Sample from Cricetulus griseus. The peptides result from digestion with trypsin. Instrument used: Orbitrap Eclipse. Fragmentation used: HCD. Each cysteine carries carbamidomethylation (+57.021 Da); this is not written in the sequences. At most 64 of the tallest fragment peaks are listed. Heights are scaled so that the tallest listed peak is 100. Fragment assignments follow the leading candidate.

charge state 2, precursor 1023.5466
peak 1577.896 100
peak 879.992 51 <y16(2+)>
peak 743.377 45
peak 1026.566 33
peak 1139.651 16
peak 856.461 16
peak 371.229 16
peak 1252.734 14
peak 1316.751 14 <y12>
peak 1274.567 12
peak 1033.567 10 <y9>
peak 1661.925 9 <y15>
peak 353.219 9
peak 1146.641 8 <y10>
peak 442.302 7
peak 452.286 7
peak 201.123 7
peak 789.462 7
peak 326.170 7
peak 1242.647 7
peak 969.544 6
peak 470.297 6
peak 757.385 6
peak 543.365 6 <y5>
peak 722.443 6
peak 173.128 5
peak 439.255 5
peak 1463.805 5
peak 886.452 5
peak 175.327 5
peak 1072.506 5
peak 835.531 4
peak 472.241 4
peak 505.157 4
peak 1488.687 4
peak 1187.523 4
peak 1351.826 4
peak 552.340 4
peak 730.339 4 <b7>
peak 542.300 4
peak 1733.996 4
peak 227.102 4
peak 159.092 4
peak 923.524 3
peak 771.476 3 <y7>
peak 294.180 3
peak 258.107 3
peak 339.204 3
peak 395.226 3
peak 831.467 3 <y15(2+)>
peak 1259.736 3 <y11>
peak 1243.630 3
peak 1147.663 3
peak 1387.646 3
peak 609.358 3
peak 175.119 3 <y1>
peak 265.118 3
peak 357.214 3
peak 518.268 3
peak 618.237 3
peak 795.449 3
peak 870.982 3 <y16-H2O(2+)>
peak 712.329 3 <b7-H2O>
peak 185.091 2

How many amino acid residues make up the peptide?
Peptide length = 19 residues.

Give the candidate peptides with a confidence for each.
AESPPTFGLLFDIDGVLVR
P(correct): 0.99

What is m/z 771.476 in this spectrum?
The m/z 771.476 peak is y7, meaning the last 7 residues (IDGVLVR), charge 1+.

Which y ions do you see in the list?
y1, y5, y7, y9, y10, y11, y12, y15 and y16.

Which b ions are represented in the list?
b7.

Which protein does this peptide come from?
Haloacid dehalogenase-like hydrolase domain-containing 5 isoform X3 (Hdhd5, A0A9J7GFF1), residues 41 to 59.